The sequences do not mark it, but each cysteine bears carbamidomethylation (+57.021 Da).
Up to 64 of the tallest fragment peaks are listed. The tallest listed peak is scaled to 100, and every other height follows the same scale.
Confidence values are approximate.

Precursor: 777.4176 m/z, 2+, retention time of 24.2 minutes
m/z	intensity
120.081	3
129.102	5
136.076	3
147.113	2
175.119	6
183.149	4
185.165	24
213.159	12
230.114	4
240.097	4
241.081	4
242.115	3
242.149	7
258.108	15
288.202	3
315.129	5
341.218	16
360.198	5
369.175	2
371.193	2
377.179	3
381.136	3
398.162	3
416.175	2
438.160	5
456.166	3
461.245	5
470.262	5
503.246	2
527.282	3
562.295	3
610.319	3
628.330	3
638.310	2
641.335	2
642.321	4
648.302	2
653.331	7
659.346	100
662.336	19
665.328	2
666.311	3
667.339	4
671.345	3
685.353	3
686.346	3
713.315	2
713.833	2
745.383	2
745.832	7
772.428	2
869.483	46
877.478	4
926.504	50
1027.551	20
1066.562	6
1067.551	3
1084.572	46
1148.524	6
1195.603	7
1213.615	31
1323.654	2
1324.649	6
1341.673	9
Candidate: VIQEGTGPIPTTGQR
Certainty: firm, 99%
Formula: C66H112N20O23
Precursor error: -0.2 ppm
Intensity explained: 85%
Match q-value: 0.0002
Neutral mass: 1552.821 Da
Order not shown by the fragments: V1-I2, G13-Q14
Interpreted peaks:
y1	175.12
y3	360.20
y4	461.25
y5	562.30
y6	659.35
y7	772.43
y8	869.48
y9	926.50
y10	1027.55
y11	1084.57
y12	1213.62
y13	1341.67
y13 2+	671.35
b2	213.16
b3	341.22
b4	470.26
b5	527.28
b6	628.33
b7	685.35
y6-H2O	641.34
y6-NH3	642.32
y11-H2O	1066.56
y11-NH3	1067.55
y12-H2O	1195.60
y13-H2O	1323.65
y13-NH3	1324.65
y13-H2O 2+	662.34
b6-H2O	610.32
b7-H2O	667.34
b9-H2O	877.48
a2	185.17
internal QE-CO	230.11
internal QE-H2O	240.10
internal IQ	242.15
internal QE	258.11
internal QEG	315.13
internal IQE	371.19
internal QEGT	416.18

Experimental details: For digestion, trypsin was used. Dissociation method: HCD.